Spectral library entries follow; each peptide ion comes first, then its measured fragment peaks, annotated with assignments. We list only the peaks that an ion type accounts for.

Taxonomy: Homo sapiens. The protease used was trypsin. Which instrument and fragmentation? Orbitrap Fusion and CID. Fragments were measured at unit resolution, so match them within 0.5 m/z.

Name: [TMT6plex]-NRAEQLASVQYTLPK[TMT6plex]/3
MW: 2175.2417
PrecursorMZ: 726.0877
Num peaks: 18
376.2 10 y(1)
473.4 100 y(2)
474.3 11 y(2) 13C
506.9 8 b(7)²⁺
586.4 17 y(3)
599.9 16 b(9)²⁺
664.1 54 b(10)²⁺
687.5 27 y(4)
700.4 18 b(4)
720.3 10 parent-H2O³⁺
745.6 26 b(11)²⁺
787.1 25 b(12)-H2O²⁺
796.1 45 b(12)²⁺
811.5 12 b(5)-NH3
843.8 38 b(13)-H2O²⁺
850.5 14 y(5)
851.5 9 y(5) 13C
852.6 38 b(13)²⁺
How sure: very strong, 99%

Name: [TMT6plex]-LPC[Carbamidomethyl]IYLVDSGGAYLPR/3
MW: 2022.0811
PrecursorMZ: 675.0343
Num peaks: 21
272.2 39 y(2)
385.3 32 y(3)
517.9 7 y(10)²⁺
544.9 53 b(7)²⁺
548.3 41 y(4)
549.3 8 y(4) 13C
602.3 14 b(8)²⁺ or y(5)-NH3
619.4 9 y(5)
665.6 27 b(10)-H2O²⁺
703.1 42 b(11)²⁺
715.4 8 y(7)-H2O
729.4 10 b(12)-H2O²⁺
733.5 18 y(7)
738.5 80 b(12)²⁺
819.8 57 b(13)²⁺
820.4 25 y(8)
876.6 100 b(14)²⁺
917.4 7 y(9)-H2O
935.4 9 y(9)
1016.5 8 y(10)-H2O
1088.6 27 b(7)
How sure: very strong, 99%

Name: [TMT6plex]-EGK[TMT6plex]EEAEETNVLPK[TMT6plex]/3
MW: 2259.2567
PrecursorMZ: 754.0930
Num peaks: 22
376.2 21 y(1)
473.4 90 y(2)
474.3 17 y(2) 13C
516.5 15 b(5)²⁺
568.4 5 y(3)-H2O
586.4 28 y(3)
587.5 7 y(3) 13C
616.4 17 b(7)²⁺
681.1 23 b(8)²⁺
685.5 8 y(4)
686.5 4 y(4) 13C
722.6 29 b(9)-H2O²⁺
731.5 20 b(9)²⁺
748.4 18 parent-H2O³⁺
779.5 9 b(10)-H2O²⁺
788.6 61 b(10)²⁺
799.6 6 y(5)
838.2 100 b(11)²⁺
894.7 74 b(12)²⁺
900.5 6 y(6)
951.5 3 y(13)²⁺
1029.6 5 y(7)
How sure: very strong, 99%